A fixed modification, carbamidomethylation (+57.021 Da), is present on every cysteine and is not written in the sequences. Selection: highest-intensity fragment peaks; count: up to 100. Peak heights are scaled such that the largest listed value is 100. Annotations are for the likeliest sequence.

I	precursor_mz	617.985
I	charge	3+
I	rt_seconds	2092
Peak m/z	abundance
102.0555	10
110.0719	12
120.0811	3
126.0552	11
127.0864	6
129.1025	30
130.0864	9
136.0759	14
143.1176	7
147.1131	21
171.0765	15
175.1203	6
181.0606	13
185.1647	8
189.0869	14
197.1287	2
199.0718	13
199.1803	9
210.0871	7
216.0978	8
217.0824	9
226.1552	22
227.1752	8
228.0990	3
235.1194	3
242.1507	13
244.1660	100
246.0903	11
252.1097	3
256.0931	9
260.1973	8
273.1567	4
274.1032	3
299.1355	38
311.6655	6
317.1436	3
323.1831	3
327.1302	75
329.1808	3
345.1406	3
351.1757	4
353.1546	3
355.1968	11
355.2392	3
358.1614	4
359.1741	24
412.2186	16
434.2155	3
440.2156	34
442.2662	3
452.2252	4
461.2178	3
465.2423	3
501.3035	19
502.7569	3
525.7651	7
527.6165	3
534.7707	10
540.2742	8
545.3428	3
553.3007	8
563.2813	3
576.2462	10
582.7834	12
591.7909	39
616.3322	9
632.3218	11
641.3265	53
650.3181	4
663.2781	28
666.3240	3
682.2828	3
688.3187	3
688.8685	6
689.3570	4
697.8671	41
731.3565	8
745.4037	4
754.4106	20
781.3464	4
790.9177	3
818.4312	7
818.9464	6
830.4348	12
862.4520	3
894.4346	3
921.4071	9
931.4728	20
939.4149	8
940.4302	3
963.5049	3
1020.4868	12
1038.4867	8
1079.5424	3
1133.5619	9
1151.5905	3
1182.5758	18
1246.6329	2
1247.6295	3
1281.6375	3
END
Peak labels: 147.1131 y1 | 244.1660 y2 | 501.3035 y4 | 616.3322 y5 | 731.3565 y6 | 931.4728 y8 | 534.7707 y9^2 | 563.2813 y10^2 | 1182.5758 y11 | 591.7909 y11^2 | 1281.6375 y12 | 641.3265 y12^2 | 697.8671 y13^2 | 754.4106 y14^2 | 217.0824 b2 | 274.1032 b3 | 345.1406 b4 | 129.1025 y1-H2O | 130.0864 y1-NH3 | 226.1552 y2-H2O | 355.1968 y3-H2O | 242.1507 y4-H2O^2 | 525.7651 y9-H2O^2 | 582.7834 y11-H2O^2 | 632.3218 y12-H2O^2 | 688.8685 y13-H2O^2 | 689.3570 y13-NH3^2 | 745.4037 y14-H2O^2 | 199.0718 b2-H2O | 256.0931 b3-H2O | 327.1302 b4-H2O | 440.2156 b5-H2O | 553.3007 b6-H2O | 502.7569 b11-H2O^2 | 102.0555 a1 | 189.0869 a2 | 317.1436 a4 | 199.1803 LL-CO internal | 216.0978 SGA internal | 227.1752 LL internal | 252.1097 GGH internal | 329.1808 SGAL internal | 351.1757 VGGH internal | 353.1546 GGHT internal | 110.0719 H immonium
Best candidate: ESGALLVGGHTVDDKEPK
Probability correct: 99%
Calculated mass: 1850.9374 Da; Intensity explained: 65%; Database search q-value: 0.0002; Species: Clostridioides difficile; Measured neutral mass: 1850.933 Da

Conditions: Source species: Clostridioides difficile 630. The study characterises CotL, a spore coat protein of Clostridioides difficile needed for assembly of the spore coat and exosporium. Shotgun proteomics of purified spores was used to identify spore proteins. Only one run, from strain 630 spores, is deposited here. Recorded for this sample: strain: 630; material: spores; extract: total spore proteins, urea 8 M. The peptides come from proteins digested with trypsin. Instrument: Q Exactive HF; fragmentation: HCD.